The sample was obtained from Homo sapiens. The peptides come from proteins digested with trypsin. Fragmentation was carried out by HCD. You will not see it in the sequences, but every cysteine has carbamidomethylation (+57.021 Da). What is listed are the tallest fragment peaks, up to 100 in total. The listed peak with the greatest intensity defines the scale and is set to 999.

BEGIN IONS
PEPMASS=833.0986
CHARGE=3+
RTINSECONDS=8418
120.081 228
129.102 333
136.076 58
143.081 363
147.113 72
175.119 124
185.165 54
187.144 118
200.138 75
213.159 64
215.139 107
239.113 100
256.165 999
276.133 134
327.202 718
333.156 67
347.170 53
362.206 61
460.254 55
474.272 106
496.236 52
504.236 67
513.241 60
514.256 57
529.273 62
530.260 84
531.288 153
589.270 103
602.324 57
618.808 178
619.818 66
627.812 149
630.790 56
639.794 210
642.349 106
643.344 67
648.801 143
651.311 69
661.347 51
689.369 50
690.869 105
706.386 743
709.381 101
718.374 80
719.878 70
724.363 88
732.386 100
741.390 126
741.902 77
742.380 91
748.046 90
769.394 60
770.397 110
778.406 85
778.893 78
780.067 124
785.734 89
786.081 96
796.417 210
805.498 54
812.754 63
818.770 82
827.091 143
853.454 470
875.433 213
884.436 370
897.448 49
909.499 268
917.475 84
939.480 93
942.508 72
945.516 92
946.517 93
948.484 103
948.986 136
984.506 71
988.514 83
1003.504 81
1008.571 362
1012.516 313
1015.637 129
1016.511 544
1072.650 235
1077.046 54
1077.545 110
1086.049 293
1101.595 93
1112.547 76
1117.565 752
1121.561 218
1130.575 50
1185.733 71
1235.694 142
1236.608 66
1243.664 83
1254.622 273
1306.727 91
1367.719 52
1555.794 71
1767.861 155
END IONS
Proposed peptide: [Carbamyl]-VLAFGAKPDSTLHTYFPSFLSR (prob. 99%)
Mods: carbamylation on the N-terminus
Error: -2.5 ppm
Cleavages seen: 16 of 21
Protein match: Transmembrane protein 214 (TMEM214, Q6NUQ4)
Protein's organism: Homo sapiens
Residues the ladder does not order: P8-D9, S10-T11, P17-S18, F19-S21
Identified fragments:
120.081	Imm-F
136.076	Imm-Y
143.081	b1
175.119	y1
187.144	internal-TL-CO
200.138	internal-AK
215.139	internal-TL
239.113	internal-HT
256.165	b2
276.133	internal-AFG
327.202	b3
347.170	internal-AFGA
474.272	b4
531.288	b5
602.324	b6
618.808	y10-H2O^2+
627.812	y10^2+
651.311	internal-PDSTLH
689.369	y6-NH3
690.869	b13^2+
706.386	y6
724.363	y19^3+
732.386	b14-H2O^2+
741.390	b14^2+
748.046	y20^3+
769.394	y13-H2O^2+
778.406	y13^2+
827.091	p-H2O^3+
853.454	y7
875.433	y15-H2O^2+
884.436	y15^2+
939.480	y16-H2O^2+
942.508	b9
948.484	y16^2+
948.986	y16^2+ 13C
988.514	b18^2+
1003.504	y18-H2O^2+
1012.516	y18^2+
1016.511	y8
1077.046	y19-H2O^2+
1077.545	y19-NH3^2+
1086.049	y19^2+
1112.547	y20-H2O^2+
1117.565	y9
1121.561	y20^2+
1130.575	b11
1236.608	y10-H2O
1243.664	b12
1254.622	y10
1367.719	y11
1555.794	y13
1767.861	y15